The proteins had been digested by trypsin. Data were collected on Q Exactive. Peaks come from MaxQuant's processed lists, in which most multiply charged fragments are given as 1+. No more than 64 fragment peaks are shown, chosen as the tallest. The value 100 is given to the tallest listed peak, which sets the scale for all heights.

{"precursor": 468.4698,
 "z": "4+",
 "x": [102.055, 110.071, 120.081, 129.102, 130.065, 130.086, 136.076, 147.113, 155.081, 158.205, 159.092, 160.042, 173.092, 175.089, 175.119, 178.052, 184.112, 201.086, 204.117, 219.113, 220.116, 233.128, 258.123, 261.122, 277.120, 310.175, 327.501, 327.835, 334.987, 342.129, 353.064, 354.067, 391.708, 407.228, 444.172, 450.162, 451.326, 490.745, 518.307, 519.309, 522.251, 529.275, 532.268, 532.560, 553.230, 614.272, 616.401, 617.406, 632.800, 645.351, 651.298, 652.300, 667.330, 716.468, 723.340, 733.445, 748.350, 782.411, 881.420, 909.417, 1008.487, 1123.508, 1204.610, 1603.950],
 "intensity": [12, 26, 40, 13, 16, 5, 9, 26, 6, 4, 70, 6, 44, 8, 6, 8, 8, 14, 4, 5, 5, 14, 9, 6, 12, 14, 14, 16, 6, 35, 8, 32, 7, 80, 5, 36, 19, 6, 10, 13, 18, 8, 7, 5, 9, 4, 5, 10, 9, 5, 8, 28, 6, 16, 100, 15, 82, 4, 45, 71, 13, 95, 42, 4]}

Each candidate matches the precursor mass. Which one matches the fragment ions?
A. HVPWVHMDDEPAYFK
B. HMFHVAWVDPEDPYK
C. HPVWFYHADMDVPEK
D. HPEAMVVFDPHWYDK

B, which is HMFHVAWVDPEDPYK.

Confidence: firm, 99%
Fragment matches: b6 at 723.340; b9 at 1123.508; y6 at 748.350; y3 at 407.228; b7 at 909.417; Imm-W at 159.092; a7 at 881.420; Imm-F at 120.081; internal-DPE at 342.129; b5 at 652.300; y1 at 147.113; Imm-H at 110.071; y4 at 522.251; y2 at 310.175; internal-PY-CO at 233.128; y1-H2O at 129.102; b8 at 1008.487; b4++ at 277.120; Imm-E at 102.055; Imm-Y at 136.076; internal-AW at 258.123; b4 at 553.230; y5 at 651.298; internal-PY at 261.122; y1-NH3 at 130.086; y3++ at 204.117